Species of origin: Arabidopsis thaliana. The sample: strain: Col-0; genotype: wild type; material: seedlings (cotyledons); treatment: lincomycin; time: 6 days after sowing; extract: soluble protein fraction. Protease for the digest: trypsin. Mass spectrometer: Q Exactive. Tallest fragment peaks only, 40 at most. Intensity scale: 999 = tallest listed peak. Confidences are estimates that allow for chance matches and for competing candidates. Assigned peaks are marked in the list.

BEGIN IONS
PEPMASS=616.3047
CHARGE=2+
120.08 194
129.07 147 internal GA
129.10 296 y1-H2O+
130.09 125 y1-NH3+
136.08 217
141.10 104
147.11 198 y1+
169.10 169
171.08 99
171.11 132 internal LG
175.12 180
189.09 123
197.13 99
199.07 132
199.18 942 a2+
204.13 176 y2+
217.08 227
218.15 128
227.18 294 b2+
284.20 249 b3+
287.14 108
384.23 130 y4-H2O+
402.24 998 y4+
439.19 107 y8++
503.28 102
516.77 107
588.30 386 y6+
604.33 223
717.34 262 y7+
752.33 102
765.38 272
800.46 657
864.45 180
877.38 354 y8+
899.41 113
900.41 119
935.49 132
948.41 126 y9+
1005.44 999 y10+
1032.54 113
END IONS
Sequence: LLGAC(cam)EGEPTGK, 0.99
Calculated mass: 1230.5914 Da
Precursor error: +2.8 ppm
Explained intensity: 60%
Bond coverage: 8 of 11